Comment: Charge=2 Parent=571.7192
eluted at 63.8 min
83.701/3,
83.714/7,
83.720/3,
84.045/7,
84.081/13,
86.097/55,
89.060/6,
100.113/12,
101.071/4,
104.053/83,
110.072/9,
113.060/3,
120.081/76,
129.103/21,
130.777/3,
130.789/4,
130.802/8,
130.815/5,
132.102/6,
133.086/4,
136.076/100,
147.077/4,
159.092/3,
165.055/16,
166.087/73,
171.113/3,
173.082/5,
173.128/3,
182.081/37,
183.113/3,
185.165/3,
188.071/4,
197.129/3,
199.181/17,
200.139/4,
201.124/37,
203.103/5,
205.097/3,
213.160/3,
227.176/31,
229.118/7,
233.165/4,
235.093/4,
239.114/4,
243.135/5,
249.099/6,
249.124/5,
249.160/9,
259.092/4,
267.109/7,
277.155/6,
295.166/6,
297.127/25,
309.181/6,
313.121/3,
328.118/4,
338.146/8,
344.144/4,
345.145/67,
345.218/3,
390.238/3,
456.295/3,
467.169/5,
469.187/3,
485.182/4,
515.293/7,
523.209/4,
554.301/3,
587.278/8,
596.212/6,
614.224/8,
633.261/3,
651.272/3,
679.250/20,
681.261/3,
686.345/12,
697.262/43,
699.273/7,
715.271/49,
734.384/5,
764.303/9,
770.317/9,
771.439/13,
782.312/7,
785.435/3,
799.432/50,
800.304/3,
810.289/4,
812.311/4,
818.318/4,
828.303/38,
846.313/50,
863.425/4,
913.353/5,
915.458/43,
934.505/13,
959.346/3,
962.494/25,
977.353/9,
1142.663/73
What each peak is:
166.09  y1 +F
297.13  y2 +M
267.11  b2 +EH
338.15  b3 +A
485.18  b4 +M[+15.9949]
614.22  b5 +E
715.27  b6 +T
846.31  b7 +M
977.35  b8 +M
249.10  b2-18
467.17  b4-18
596.21  b5-18
651.27  b6-64
697.26  b6-18
782.31  b7-64
828.30  b7-18
913.35  b8-64
959.35  b8-18
239.11  a2
818.32  a7
84.05  imm E-18
104.05  imm M
110.07  imm H
120.08  imm F
Best hit: EHAM[+15.9949]ETMMF (99%)
Elemental formula: C47H71N11O16S3
Matched intensity: 37%
Source protein: Protein S100-A10 (S100A10, P60903)
Location: 6-14
Order not fixed by the main ion series: E1-H2

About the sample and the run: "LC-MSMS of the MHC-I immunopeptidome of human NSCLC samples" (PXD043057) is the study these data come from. The sample analysed here came from Homo sapiens. Sample conditions: material: lung tumor tissue; clinical group: non-small cell lung carcinoma; extract: MHC class I immunoprecipitation (W6/32), eluted peptides. The peptides under study were measured in the absence of a protease digestion step. The peptides were measured on orbitrap.